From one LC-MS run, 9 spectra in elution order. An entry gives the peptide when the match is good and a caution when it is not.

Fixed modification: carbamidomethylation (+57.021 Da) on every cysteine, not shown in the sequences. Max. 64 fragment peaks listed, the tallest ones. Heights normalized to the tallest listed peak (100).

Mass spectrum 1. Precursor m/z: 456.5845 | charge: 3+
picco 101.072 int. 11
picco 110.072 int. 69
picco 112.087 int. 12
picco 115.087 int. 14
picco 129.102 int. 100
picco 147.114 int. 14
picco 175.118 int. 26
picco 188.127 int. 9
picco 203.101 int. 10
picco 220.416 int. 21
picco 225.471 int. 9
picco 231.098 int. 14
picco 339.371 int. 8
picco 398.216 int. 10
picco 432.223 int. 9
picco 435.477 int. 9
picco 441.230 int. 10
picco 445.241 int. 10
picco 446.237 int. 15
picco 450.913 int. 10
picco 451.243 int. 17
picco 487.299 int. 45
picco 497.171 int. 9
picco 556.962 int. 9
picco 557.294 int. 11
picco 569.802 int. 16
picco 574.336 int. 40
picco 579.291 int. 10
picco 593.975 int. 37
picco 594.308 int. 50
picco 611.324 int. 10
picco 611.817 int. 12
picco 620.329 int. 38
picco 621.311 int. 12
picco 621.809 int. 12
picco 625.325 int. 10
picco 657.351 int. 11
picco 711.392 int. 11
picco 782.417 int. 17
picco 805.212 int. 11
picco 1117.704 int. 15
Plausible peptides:
1) KTEVQAHSPSRK: near certain
Modified residues: none | Measured neutral mass: 1366.732 Da
Peaks accounted for: imm. Q (101.072); imm. H (110.072); imm. R-17 (112.087); y1-18 (129.102); y1 (147.114); internal TE-28 (203.101); internal TE (231.098); b8-18^2 (432.223); b8^2 (441.230); p-17^3 (450.913); p-17^3 isotope (451.243); y4 (487.299); y5-17 (557.294); y10^2 (569.802); y5 (574.336); b11^2 (611.324); y11-17^2 (611.817); y11^2 (620.329); b6 (657.351); y6 (711.392); y7 (782.417)

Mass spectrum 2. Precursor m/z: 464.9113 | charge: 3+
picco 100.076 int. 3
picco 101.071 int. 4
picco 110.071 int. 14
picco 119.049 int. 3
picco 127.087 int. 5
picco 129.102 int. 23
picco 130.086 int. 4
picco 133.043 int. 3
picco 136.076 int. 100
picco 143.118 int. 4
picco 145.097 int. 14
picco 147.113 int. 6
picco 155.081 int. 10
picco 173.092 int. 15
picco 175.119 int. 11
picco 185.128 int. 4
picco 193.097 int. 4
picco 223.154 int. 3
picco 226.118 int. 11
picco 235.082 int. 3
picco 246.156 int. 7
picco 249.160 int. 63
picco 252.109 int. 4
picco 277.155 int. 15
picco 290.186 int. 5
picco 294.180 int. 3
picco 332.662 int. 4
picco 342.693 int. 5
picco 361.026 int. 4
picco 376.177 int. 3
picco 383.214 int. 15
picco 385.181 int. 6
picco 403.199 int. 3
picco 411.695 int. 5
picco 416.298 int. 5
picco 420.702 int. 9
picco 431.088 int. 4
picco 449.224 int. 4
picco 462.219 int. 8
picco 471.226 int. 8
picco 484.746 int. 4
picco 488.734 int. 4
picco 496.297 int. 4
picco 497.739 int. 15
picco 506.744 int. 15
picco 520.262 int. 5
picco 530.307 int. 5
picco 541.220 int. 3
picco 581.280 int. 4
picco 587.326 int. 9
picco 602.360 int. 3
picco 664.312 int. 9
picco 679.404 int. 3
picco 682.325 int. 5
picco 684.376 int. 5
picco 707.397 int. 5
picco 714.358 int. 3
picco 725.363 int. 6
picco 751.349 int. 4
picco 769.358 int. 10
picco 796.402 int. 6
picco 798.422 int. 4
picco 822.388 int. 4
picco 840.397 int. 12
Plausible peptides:
1) KCDHHIADLRK: very likely
Modified residues: only the fixed ones | Measured neutral mass: 1391.712 Da
Peaks accounted for: imm. H (110.071); y1-18 (129.102); y1-17 (130.086); imm. C(cam) (133.043); y1 (147.113); y3 (416.298); b4 (541.220); y5 (602.360)

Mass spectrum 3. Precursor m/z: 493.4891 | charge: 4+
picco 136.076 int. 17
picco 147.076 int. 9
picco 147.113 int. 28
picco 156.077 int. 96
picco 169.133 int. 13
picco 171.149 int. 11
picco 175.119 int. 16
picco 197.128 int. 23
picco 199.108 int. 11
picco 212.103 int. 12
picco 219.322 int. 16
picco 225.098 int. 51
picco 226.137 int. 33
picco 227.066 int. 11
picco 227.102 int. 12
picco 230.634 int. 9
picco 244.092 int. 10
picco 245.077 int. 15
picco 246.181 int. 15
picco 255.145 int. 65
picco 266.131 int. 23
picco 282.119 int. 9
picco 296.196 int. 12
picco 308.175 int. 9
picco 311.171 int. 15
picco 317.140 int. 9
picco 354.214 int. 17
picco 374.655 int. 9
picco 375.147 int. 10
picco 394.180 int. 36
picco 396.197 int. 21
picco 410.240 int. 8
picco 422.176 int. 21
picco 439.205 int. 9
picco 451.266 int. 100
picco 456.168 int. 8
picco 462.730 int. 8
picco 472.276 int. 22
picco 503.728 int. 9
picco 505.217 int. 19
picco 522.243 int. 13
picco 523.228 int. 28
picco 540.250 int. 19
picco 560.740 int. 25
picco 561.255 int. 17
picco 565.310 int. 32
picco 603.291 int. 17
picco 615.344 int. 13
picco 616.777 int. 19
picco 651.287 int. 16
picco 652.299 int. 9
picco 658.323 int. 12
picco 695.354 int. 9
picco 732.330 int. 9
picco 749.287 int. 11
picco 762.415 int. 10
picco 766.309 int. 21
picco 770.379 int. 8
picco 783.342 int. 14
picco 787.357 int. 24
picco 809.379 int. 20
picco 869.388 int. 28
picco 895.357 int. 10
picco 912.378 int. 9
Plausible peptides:
1) QHEIEELNRELEEM[Oxidation]R: toss-up
Measured neutral mass: 1969.927 Da
Peaks accounted for: y1 (175.119); y9^2 (603.291); y11^2 (732.330)

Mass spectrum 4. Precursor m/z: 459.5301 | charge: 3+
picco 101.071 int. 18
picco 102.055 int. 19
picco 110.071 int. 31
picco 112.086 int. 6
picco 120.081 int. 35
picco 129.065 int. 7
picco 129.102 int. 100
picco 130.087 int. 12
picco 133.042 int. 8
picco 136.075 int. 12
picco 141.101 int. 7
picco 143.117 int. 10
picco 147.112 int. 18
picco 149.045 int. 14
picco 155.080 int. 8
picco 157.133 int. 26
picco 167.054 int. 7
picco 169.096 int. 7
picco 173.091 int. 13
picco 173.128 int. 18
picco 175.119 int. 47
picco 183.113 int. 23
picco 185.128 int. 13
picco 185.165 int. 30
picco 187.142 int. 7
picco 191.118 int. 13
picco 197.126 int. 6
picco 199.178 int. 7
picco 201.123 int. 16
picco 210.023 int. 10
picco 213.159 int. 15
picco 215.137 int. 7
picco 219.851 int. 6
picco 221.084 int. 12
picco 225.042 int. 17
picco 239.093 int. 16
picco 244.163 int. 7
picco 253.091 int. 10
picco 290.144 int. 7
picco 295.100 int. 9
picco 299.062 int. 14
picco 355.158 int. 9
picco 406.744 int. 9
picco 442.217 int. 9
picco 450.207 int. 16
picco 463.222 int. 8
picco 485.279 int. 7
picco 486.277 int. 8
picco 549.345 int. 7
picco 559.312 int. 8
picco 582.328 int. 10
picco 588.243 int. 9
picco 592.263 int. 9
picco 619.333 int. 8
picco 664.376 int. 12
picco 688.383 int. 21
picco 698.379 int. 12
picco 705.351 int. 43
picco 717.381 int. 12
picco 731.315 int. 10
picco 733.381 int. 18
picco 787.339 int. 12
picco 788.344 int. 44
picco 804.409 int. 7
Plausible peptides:
1) M[Oxidation]CASSCDFVKR: very likely
Modified residues: oxidation on M1 | Measured neutral mass: 1375.568 Da
Peaks accounted for: imm. R-17 (112.086); imm. F (120.081); imm. C(cam) (133.042); y1 (175.119); y4 (549.345); y5 (664.376)

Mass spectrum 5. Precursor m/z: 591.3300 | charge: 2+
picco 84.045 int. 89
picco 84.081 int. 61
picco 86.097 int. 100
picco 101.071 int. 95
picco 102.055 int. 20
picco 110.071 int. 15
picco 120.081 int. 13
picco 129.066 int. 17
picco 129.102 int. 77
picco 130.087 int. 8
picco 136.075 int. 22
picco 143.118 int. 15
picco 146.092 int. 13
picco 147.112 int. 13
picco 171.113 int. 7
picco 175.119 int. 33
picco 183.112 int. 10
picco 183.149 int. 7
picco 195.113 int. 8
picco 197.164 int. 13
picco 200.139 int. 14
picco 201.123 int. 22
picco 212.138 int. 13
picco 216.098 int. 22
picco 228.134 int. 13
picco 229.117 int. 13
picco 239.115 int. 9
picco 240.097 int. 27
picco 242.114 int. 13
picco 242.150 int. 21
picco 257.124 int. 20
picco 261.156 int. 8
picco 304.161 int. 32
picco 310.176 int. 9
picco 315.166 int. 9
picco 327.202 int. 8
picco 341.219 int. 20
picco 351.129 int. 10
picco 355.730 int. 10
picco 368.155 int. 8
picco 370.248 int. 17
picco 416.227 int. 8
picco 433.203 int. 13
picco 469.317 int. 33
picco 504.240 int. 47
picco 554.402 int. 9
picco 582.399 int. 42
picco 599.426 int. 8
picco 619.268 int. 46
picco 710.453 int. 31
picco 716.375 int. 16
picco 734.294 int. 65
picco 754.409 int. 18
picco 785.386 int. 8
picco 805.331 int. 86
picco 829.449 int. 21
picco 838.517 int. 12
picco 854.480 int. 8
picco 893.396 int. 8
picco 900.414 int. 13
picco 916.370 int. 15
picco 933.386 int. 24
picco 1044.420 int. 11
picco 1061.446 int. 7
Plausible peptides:
1) SQVLPQEGPVK: very likely
Modified residues: none | Measured neutral mass: 1180.645 Da
Peaks accounted for: imm. E-18 (84.045); imm. K-17 (84.081); imm. L/I (86.097); imm. Q (101.071); imm. E (102.055); y1-18 (129.102); y1-17 (130.087); y1 (147.112); b2 (216.098); b3 (315.166); y7 (754.409)
Likely also present: KIQVLQQQADDAEER, charge 3, m/z 590.97; its peaks: y1 (175.119); y2 (304.161); y3 (433.203); b4 (469.317); y4 (504.240); b5 (582.399); y5 (619.268); b6 (710.453); y6 (734.294); y7 (805.331); b7 (838.517); y8 (933.386); y9 (1061.446)

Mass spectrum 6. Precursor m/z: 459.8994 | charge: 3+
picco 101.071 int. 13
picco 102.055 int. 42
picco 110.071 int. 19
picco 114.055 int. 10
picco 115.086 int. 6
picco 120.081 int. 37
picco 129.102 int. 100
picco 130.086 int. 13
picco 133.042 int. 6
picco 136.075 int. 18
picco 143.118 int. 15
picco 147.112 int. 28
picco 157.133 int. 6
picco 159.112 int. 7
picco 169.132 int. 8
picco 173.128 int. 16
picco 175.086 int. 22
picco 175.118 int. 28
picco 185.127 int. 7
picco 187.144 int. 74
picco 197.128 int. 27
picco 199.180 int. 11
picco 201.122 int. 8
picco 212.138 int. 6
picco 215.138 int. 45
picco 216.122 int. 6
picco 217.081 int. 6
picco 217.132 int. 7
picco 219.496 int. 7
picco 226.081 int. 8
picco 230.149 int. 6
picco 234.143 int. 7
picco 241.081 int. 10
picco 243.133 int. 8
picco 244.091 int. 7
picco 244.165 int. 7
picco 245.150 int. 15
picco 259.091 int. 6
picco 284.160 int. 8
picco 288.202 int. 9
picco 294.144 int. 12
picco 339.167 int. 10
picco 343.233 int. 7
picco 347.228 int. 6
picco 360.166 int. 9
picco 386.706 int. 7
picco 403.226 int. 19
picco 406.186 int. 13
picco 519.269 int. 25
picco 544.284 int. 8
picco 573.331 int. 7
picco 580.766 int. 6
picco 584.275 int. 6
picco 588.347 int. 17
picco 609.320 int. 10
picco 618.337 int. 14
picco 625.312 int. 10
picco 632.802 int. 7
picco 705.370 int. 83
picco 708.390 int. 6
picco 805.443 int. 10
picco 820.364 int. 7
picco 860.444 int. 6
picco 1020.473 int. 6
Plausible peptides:
1) IPFCDAKEEIR: very likely
Modified residues: only the fixed ones | Measured neutral mass: 1376.676 Da
Peaks accounted for: imm. E (102.055); imm. F (120.081); imm. C(cam) (133.042); y1 (175.118); y2 (288.202); y9^2 (584.275); y10^2 (632.802); y7 (860.444); y8 (1020.473)

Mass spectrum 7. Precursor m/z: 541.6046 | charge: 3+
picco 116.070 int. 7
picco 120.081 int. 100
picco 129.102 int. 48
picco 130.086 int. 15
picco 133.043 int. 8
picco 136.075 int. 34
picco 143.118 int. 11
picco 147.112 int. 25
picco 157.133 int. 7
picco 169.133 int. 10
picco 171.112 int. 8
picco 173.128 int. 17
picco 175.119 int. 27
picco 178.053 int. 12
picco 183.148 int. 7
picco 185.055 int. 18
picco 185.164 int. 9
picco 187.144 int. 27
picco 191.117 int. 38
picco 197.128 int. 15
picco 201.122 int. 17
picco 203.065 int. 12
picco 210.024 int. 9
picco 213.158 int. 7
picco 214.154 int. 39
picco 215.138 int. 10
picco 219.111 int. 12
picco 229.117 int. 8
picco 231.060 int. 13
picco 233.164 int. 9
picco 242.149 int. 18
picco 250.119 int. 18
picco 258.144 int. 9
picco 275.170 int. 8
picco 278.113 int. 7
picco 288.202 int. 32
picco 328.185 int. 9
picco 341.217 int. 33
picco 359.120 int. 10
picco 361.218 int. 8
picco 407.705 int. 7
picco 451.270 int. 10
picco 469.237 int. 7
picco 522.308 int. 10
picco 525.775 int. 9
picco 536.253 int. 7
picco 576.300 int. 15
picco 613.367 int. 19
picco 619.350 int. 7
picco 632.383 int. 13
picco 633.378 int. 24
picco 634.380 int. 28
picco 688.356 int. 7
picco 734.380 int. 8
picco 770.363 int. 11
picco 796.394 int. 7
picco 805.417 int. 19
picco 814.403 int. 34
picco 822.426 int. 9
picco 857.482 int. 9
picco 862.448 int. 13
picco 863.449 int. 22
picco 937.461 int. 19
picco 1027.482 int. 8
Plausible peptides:
1) DDQITLDEFKEAAK: near certain
Modified residues: none | Measured neutral mass: 1621.792 Da
Peaks accounted for: imm. F (120.081); y1-18 (129.102); y1-17 (130.086); y1 (147.112); y2-17 (201.122); a2 (203.065); b2 (231.060); b3 (359.120); y8^2 (469.237); y9^2 (525.775); y10^2 (576.300); y12-17^2 (688.356); y7-17 (805.417); y7 (822.426); y8 (937.461)

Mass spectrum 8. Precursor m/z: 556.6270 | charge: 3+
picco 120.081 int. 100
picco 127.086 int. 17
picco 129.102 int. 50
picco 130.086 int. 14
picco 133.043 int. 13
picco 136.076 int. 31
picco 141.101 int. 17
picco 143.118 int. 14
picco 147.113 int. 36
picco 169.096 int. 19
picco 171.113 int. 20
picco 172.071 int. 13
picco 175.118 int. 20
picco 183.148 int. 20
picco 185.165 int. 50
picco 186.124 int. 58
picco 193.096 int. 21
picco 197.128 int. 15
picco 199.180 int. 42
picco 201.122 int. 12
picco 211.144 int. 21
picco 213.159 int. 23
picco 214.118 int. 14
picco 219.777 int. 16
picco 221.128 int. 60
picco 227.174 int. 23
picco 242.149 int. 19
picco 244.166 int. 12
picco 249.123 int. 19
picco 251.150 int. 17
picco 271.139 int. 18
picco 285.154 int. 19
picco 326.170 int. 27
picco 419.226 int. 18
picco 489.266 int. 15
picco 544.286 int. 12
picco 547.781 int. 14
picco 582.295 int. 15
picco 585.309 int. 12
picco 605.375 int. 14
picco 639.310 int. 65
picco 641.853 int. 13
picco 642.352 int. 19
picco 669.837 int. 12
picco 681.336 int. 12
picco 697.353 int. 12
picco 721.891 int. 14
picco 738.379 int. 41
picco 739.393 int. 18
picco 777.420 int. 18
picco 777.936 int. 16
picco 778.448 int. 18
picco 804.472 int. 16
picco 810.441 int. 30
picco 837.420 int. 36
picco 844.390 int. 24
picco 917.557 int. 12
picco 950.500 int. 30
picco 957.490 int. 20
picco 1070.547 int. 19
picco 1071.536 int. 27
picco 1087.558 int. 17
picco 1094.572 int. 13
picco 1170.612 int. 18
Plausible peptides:
1) TFPLDVGSIVGYSGQK: very likely
Modified residues: none | Measured neutral mass: 1666.859 Da
Peaks accounted for: imm. F (120.081); y1-18 (129.102); y1-17 (130.086); imm. Y (136.076); y1 (147.113); a2 (221.128); b2 (249.123); internal PLD (326.170); y4 (419.226); y5 (582.295); y6 (639.310); y7 (738.379); y11 (1094.572)

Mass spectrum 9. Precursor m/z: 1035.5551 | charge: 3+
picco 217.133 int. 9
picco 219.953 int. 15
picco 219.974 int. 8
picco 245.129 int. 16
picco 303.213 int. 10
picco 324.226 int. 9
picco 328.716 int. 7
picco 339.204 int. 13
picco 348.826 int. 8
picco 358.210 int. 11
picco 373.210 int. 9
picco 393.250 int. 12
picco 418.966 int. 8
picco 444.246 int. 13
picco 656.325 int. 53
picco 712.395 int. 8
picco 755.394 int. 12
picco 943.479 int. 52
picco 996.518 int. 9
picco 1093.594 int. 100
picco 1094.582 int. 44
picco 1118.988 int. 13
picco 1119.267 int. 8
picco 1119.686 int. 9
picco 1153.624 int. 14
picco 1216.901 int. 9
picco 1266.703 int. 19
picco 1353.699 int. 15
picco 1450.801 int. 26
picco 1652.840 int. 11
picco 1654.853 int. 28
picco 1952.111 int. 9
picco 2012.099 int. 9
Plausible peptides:
1) KGGQTVDSGLPLLSVSDPFIPLQVPDAPEK: very likely
Modified residues: none | Measured neutral mass: 3103.643 Da
Peaks accounted for: internal PF-28 (217.133); internal PF (245.129); internal LPL (324.226); internal PLQ (339.204); internal PFI (358.210); y3 (373.210); y4 (444.246); y6 (656.325); y7 (755.394); b10 (943.479); y9 (996.518); y10 (1093.594); b12 (1153.624); b13 (1266.703); y13 (1450.801); y15 (1652.840); b17 (1654.853); b20 (2012.099)

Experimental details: Sample organism: Homo sapiens. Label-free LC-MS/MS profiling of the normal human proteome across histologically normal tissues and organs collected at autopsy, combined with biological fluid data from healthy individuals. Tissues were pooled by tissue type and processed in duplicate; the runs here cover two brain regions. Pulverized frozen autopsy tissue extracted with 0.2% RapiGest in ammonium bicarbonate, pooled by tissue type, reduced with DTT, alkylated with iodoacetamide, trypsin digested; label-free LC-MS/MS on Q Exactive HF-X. Sample conditions: material: frontal cortex; clinical group: normal. The proteins had been digested by trypsin. MS2 fragmentation method: HCD.